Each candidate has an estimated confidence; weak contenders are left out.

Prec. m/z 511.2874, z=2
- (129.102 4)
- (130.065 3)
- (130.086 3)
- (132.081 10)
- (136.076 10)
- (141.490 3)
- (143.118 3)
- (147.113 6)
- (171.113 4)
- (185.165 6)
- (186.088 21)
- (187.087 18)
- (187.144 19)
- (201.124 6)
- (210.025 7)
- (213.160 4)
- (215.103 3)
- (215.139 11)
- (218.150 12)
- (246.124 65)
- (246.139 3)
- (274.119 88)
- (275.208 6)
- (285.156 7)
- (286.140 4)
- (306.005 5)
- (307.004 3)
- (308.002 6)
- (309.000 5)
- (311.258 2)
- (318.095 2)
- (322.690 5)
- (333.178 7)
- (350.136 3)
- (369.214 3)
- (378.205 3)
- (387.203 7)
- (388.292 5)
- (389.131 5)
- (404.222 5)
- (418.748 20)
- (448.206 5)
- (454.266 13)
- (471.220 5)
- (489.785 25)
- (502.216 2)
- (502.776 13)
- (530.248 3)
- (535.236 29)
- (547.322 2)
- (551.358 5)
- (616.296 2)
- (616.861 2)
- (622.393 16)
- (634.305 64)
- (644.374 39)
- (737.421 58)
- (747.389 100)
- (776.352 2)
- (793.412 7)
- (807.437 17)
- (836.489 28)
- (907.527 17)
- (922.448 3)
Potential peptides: {"(carb)-AAVDAYIKK": "85%"}
Modifications: carbamylation on the N-terminus
Molecular formula: C46H76N12O14
Error: -0.1 ppm
Intensity explained: 29%
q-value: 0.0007
Protein: Leucine--tRNA ligase (leuS, Q3ZWQ1)
Organism: Dehalococcoides mccartyi
Observed mass: 1020.560 Da
Order not fixed by the main ion series: none
Marked peaks: 147.113 [y_1]; 275.208 [y_2]; 388.292 [y_3]; 551.358 [y_4]; 622.393 [y_5]; 737.421 [y_6]; 369.214 [y_6++]; 836.489 [y_7]; 418.748 [y_7++]; 907.527 [y_8]; 454.266 [y_8++]; 186.088 [b_2]; 285.156 [b_3]; 471.220 [b_5]; 129.102 [y_1-H2O]; 130.086 [y_1-NH3]; 502.776 [p-NH3++]; 286.140 [AVD internal]; 350.136 [DAY internal]; 136.076 [immonium Y]

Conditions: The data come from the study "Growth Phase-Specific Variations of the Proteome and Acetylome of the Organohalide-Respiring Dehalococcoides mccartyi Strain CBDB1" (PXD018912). The sample derives from Dehalococcoides mccartyi CBDB1. Recorded for this sample: strain: CBDB1; material: cells; medium: carbonate-buffered synthetic medium with acetate, hydrogen and 1,2,3-trichlorobenzene. Digestion of the proteins employed trypsin.